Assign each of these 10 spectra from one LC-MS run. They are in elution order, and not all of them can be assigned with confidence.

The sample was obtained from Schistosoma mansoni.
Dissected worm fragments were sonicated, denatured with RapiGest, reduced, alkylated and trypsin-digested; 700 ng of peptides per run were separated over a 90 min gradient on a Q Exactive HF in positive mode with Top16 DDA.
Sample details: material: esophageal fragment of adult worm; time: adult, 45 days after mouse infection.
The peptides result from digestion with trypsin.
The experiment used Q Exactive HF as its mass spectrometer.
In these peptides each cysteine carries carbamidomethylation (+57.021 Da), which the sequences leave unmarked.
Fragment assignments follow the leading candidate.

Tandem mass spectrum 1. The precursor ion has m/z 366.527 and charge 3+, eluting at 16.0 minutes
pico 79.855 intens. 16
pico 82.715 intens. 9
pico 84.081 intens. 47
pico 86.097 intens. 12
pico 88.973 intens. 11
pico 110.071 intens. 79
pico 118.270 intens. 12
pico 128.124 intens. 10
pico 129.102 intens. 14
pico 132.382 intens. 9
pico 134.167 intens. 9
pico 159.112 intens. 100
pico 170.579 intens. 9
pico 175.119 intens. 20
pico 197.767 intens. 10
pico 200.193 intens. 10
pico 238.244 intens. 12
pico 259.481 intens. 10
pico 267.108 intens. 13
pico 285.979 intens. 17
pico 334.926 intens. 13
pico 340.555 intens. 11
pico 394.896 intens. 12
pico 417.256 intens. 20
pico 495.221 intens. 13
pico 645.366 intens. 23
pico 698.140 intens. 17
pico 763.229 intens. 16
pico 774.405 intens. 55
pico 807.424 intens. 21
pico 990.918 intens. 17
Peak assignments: [(84.081, "immonium K-NH3"), (86.097, "immonium L/I"), (110.071, "immonium H"), (159.112, "a2"), (175.119, "y1"), (267.108, "internal HE"), (417.256, "y3"), (495.221, "internal HEID"), (645.366, "y5"), (774.405, "y6")]
Peptide call: SVHEIDKNR 70%; anything else 30%

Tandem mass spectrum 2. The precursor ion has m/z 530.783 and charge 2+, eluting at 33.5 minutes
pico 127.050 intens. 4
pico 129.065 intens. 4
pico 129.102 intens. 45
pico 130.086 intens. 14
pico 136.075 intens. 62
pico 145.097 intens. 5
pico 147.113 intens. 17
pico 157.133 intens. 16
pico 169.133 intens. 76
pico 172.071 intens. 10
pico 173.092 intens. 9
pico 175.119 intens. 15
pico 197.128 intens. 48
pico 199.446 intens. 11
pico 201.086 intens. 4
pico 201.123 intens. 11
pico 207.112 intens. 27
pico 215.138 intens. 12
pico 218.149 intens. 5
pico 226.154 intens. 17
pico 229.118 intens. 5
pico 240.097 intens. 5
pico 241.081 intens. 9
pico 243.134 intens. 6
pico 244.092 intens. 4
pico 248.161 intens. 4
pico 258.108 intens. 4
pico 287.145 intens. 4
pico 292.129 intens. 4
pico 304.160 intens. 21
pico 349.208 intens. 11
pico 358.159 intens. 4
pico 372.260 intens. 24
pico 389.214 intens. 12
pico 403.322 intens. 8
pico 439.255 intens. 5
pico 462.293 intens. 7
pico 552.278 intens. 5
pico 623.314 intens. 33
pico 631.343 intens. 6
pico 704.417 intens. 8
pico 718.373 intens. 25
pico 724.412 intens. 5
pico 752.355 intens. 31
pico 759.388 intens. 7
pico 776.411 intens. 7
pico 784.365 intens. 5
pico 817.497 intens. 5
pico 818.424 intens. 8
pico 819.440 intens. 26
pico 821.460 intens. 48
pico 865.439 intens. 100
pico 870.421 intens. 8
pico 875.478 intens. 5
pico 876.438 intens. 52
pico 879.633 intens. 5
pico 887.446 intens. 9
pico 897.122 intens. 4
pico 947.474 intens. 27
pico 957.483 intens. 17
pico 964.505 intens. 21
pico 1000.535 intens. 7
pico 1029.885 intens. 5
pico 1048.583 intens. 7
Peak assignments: [(157.133, "a2"), (175.119, "y1"), (304.160, "y2"), (631.343, "y5"), (718.373, "y6"), (876.438, "y8"), (947.474, "y9")]
Peptide call: LASASVIDER 85%; anything else 15%
Likely interfering peptide: AYQEVLQEEEPKK (3+), giving y1 147.113, y3 372.260, y6 759.388, y7 887.446, y8 1000.535

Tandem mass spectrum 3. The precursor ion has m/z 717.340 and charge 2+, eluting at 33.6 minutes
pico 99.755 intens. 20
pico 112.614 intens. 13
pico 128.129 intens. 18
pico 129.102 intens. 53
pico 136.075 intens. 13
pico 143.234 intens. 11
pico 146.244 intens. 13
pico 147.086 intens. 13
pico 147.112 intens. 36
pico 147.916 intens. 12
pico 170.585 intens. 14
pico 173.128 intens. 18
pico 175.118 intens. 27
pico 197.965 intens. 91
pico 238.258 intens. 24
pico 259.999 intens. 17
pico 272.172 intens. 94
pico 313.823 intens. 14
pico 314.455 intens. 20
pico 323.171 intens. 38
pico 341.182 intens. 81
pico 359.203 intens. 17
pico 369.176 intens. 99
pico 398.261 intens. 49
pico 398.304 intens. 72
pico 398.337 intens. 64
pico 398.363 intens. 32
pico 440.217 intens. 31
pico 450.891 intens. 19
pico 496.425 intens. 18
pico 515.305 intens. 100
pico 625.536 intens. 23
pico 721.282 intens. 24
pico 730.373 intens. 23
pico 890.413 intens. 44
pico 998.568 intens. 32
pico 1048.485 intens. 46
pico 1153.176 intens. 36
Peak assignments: [(136.075, "immonium Y"), (175.118, "y1"), (272.172, "y2"), (341.182, "a4"), (369.176, "b4"), (440.217, "b5"), (515.305, "y4"), (890.413, "y7-NH3"), (1048.485, "y9-NH3")]
Peptide call: [-17.0265]-QGSIASNYDSRPR 80%; anything else 20%

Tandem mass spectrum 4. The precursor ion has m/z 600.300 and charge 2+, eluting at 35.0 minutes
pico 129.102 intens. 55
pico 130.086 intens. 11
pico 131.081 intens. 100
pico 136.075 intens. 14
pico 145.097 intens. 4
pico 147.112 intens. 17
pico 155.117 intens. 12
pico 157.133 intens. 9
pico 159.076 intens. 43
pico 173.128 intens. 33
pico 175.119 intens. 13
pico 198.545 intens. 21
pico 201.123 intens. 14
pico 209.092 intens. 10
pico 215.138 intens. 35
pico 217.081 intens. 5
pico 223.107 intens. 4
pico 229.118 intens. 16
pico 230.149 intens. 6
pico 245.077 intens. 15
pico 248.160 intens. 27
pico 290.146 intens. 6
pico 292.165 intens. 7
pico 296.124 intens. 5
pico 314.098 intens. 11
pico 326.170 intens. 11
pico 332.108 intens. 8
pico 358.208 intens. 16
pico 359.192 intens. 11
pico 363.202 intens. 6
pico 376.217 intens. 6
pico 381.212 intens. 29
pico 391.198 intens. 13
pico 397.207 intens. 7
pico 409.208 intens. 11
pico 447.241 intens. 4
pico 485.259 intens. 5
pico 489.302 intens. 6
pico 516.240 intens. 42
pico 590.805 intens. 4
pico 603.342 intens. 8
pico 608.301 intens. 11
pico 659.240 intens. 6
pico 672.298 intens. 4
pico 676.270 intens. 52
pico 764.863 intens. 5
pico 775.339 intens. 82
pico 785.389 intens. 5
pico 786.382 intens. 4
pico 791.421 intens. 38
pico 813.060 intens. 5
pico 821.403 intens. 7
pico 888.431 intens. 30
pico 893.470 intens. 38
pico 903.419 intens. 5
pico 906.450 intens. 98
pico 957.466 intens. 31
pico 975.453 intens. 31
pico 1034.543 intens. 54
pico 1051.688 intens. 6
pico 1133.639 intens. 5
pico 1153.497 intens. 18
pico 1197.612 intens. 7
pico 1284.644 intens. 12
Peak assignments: none
Peptide call: no peptide assigned
Several fragments fit a peptide of similar m/z: SALDESYKDSTNLQTK (3+), giving y1 147.112, b2 159.076, y2 248.160, y3 376.217, y4 489.302, y5 603.342, y7 791.421, y8 906.450, y9 1034.543, y10 1197.612, y11 1284.644

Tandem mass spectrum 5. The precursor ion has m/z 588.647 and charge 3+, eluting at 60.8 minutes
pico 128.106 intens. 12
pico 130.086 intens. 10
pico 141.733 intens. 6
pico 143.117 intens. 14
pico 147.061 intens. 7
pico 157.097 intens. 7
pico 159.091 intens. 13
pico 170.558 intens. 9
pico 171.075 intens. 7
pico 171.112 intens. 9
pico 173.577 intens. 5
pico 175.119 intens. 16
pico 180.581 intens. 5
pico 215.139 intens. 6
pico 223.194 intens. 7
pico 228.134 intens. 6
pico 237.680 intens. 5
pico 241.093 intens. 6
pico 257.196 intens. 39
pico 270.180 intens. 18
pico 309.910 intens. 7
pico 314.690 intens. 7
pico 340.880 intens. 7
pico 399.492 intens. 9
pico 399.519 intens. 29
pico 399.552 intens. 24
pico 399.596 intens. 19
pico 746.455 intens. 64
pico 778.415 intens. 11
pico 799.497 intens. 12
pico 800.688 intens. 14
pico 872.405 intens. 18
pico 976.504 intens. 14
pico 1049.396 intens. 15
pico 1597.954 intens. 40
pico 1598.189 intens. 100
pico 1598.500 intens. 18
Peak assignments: [(130.086, "y1-NH3"), (157.097, "b2"), (257.196, "y2-H2O"), (270.180, "b3"), (746.455, "y6"), (976.504, "y8")]
Peptide call: VGIIGGSGFDDPNLFKK 85%; anything else 15%

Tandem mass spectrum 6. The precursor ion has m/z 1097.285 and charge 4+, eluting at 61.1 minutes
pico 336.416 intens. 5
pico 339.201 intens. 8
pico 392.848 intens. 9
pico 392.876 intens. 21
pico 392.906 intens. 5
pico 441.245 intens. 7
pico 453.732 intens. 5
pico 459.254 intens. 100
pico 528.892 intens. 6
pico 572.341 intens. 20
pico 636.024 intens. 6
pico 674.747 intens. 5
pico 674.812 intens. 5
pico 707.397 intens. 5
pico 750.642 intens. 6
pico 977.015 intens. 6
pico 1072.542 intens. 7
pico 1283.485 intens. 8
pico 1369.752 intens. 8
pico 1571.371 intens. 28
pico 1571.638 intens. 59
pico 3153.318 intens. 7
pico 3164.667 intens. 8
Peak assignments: none
Peptide call: no confident match

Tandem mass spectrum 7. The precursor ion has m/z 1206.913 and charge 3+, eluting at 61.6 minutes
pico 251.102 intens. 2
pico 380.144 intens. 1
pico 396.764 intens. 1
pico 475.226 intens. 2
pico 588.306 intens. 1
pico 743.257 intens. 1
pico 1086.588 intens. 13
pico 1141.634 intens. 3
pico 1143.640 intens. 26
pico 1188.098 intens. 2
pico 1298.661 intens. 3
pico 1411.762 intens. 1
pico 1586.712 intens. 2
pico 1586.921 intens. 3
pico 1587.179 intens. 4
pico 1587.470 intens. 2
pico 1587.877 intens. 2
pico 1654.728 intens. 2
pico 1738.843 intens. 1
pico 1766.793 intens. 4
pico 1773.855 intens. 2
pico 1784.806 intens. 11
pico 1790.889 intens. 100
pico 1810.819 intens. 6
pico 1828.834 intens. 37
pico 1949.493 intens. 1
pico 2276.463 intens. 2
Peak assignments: none
Peptide call: unidentified

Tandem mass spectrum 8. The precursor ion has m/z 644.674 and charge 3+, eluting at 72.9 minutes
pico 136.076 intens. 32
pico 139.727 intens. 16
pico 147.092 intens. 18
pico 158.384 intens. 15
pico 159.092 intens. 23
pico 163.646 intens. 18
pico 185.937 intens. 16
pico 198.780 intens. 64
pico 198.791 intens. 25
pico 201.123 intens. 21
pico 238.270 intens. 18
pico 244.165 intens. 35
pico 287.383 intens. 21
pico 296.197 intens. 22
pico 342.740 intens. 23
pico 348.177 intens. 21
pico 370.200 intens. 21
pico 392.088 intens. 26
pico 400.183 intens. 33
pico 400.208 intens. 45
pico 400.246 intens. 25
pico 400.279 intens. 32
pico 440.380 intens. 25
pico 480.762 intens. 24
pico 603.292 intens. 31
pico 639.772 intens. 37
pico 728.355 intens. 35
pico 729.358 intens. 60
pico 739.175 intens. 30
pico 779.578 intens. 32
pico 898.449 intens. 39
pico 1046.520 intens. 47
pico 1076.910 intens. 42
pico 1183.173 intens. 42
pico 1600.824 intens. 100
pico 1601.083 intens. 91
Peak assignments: [(136.076, "immonium Y"), (244.165, "y2"), (603.292, "y6"), (729.358, "b6"), (1046.520, "b9")]
Peptide call: LYIDHSLFGIAVAGACPK 55%; anything else 45%

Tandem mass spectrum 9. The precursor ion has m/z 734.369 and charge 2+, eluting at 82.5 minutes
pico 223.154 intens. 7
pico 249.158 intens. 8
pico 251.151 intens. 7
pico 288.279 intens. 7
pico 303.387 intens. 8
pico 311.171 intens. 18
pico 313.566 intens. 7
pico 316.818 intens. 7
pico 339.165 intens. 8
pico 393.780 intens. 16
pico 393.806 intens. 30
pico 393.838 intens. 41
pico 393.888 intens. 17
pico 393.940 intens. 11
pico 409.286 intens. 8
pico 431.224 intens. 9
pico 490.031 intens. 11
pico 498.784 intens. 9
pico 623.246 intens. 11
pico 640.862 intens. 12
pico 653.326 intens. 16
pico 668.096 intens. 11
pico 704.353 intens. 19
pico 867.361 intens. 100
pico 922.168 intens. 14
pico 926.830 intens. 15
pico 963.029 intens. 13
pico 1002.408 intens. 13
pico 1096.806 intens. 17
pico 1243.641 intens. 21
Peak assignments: none
Peptide call: no confident match

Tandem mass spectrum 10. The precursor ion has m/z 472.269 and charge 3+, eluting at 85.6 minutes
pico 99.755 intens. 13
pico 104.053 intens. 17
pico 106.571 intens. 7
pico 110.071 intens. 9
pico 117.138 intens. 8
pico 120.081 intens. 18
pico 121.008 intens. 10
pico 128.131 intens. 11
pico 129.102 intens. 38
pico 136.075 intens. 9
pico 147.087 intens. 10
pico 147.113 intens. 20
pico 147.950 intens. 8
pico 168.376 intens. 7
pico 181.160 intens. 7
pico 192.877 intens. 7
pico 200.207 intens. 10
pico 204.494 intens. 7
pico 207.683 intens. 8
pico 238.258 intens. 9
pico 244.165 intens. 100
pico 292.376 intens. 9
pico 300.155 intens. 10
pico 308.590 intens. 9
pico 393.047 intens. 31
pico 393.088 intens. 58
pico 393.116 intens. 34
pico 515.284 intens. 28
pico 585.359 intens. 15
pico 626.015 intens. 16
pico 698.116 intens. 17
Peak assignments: none
Peptide call: not identified